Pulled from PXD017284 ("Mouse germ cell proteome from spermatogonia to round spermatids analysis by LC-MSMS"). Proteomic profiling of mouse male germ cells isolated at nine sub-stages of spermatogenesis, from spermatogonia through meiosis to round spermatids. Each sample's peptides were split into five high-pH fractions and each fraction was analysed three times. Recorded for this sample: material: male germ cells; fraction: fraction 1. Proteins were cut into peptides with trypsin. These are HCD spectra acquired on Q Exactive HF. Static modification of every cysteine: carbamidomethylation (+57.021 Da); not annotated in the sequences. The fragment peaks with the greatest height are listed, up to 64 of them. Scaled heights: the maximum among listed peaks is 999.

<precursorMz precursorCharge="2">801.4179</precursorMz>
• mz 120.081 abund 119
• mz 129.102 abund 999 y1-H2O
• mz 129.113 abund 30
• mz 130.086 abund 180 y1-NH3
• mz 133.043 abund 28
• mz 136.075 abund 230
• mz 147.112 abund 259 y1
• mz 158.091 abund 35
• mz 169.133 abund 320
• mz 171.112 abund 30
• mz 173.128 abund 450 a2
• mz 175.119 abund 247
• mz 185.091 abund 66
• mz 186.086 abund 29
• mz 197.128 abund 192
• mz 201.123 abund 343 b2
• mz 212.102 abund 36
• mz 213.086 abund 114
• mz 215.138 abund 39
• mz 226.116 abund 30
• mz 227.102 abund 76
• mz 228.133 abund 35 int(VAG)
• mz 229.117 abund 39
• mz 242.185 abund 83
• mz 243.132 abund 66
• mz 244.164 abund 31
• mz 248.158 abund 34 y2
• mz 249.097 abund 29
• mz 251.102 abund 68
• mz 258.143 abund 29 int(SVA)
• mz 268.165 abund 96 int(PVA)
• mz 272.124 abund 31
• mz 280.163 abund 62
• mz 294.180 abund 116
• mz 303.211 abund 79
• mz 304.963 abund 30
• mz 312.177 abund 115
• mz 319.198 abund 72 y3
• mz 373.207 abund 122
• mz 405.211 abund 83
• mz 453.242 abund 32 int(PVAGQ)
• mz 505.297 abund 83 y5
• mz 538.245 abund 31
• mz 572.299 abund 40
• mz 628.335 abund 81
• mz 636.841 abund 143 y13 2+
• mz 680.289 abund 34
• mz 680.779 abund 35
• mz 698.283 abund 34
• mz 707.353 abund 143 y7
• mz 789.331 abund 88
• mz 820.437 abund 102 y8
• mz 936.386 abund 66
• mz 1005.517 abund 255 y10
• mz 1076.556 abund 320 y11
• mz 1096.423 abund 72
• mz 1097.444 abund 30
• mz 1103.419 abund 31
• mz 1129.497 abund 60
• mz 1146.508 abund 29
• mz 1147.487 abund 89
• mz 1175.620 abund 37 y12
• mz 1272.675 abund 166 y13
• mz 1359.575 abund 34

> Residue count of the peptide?
The peptide is 16 residues long.

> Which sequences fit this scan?
SLEPVAGQLSN[Deamidated]SVATK (high)

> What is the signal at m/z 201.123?
Peak m/z 201.123 -> b2: the first 2 residues (SL), charge 1+.